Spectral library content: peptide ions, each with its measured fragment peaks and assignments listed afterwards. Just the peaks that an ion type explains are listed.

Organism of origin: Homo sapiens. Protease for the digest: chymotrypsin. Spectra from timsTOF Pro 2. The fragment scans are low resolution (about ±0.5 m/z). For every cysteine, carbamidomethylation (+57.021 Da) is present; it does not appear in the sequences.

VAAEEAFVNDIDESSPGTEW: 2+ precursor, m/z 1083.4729
472.25 57 a5
500.26 47 b5
571.29 153 b6
589.28 999 y5
676.31 169 y6
677.31 44 y6 M+1
718.35 127 b7
817.42 140 b8
818.42 92 b8 M+1
892.37 59 y8
931.45 65 b9
1007.39 49 y9
1008.39 34 y9 M+1
1046.46 38 b10
1159.55 40 b11
Confidence: 99%

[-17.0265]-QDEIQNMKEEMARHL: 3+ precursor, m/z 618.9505
356.14 193 b3
378.73 69 y6²⁺
425.29 111 y3
441.23 257 a4
469.22 276 b4
496.33 300 y4
500.95 82 y12³⁺
507.29 212 y8²⁺
572.80 67 y9²⁺
597.28 95 b5
612.97 327 prec-H2O³⁺
627.36 256 y5
629.82 961 y10²⁺
693.85 999 y11²⁺
711.31 109 b6
750.39 227 y12²⁺
756.40 68 y6
842.35 62 b7
862.39 84 b14²⁺
872.39 118 y14²⁺
885.42 121 y7
1013.51 75 y8
Confidence: 99%

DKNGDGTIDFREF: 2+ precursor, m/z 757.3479
451.26 100 y3
530.24 469 b5
598.32 999 y4
599.32 107 y4 M+1
713.34 328 y5
748.35 400 prec-H2O²⁺
783.37 95 b8-H2O
784.38 122 b8-NH3
801.38 143 b8
826.42 181 y6
916.40 463 b9
984.47 265 y8
985.48 159 y8 M+1
1045.49 109 b10-H2O
1156.50 147 y10
1270.53 117 y11
Confidence: 99%

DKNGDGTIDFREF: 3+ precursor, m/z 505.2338
451.25 35 y3
530.25 59 b5
587.26 47 b6
598.32 453 y4
599.32 74 y4 M+1
670.29 234 b7-H2O
688.31 357 b7
689.31 134 b7 M+1
713.34 999 y5
714.34 379 y5 M+1
801.38 67 b8
826.42 188 y6
827.42 31 y6 M+1
Confidence: 99%